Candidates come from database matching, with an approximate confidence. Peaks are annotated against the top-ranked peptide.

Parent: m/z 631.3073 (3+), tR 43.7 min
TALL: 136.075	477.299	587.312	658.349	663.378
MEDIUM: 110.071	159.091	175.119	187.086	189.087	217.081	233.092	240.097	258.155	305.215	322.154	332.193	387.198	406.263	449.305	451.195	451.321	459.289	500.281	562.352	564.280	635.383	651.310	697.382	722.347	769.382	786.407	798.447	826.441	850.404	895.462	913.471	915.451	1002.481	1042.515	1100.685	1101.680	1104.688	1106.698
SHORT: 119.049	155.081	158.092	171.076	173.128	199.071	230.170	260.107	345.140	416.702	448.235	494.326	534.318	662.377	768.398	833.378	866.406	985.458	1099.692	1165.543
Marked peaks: {"175.119": "y_1 +R", "322.154": "y_2 +M(ox)", "451.195": "y_3 +E", "564.280": "y_4 +L", "651.310": "y_5 +S", "722.347": "y_6 +A", "850.404": "y_7 +Q", "406.263": "b_1 +(tmtpro)-T", "477.299": "b_2 +A", "663.378": "b_3 +W", "826.441": "b_4 +Y", "913.471": "b_5 +S", "1042.515": "b_6 +E", "158.092": "y_1-NH3", "258.155": "y_2-CH4SO", "387.198": "y_3-CH4SO", "500.281": "y_4-CH4SO", "587.312": "y_5-CH4SO", "658.349": "y_6-CH4SO", "786.407": "y_7-CH4SO", "833.378": "y_7-NH3", "416.702": "y_7-H2O²⁺", "915.451": "y_8-CH4SO", "1002.481": "y_9-CH4SO", "1165.543": "y_10-CH4SO", "459.289": "b_2-H2O", "895.462": "b_5-H2O", "449.305": "a_2", "635.383": "a_3", "798.447": "a_4", "189.087": "internal SE-CO", "199.071": "internal SE-H2O", "217.081": "internal SE", "345.140": "internal SEQ", "136.075": "immonium Y", "159.091": "immonium W", "305.215": "cleaved tag"}
Best hit: (tmtpro)-TAWYSEQASLEM(ox)R, probability 0.99
Mods: a TMTpro tag on the N-terminus and oxidation on M12
Calculated mass: 1890.9107 Da
Explained intensity: 81%
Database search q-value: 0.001
From protein: C-terminal-binding protein 2 (CTBP2, P56545)
Species: Homo sapiens
Precursor neutral mass: 1890.900 Da
Cleavage: one end was not made by the enzyme
Order not fixed by the main ion series: none

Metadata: Material from Homo sapiens was analysed. Protein digestion was performed with trypsin. Fragmentation was carried out by HCD.